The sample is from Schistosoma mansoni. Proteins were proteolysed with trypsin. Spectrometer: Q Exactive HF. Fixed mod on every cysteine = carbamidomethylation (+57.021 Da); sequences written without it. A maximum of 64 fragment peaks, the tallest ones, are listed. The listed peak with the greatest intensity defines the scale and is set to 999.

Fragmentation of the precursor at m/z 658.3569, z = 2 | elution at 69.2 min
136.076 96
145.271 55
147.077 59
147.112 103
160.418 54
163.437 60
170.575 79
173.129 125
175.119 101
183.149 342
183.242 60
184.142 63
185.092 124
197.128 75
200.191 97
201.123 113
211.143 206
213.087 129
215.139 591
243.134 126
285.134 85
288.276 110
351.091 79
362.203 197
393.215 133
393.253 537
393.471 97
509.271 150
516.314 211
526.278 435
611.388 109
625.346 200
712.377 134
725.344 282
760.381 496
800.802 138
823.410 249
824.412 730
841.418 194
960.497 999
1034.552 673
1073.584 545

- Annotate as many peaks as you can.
  175.119 is y1 +R, 516.314 is y4 +LVE, 760.381 is y6 +ED, 960.497 is y8 +SI, 1073.584 is y9 +I, 243.134 is b2 +EI, 215.139 is a2

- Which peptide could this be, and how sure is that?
  EIISIEDLVER
Probability correct: 0.98
Another precursor seems to contribute: HFIQVESVPLVSEFSQK [z=3] - 147.112 is y1, 285.134 is b2, 362.203 is y3, 509.271 is y4, 526.278 is b4, 625.346 is b5, 725.344 is y6, 824.412 is y7, 841.418 is b7, 1034.552 is y9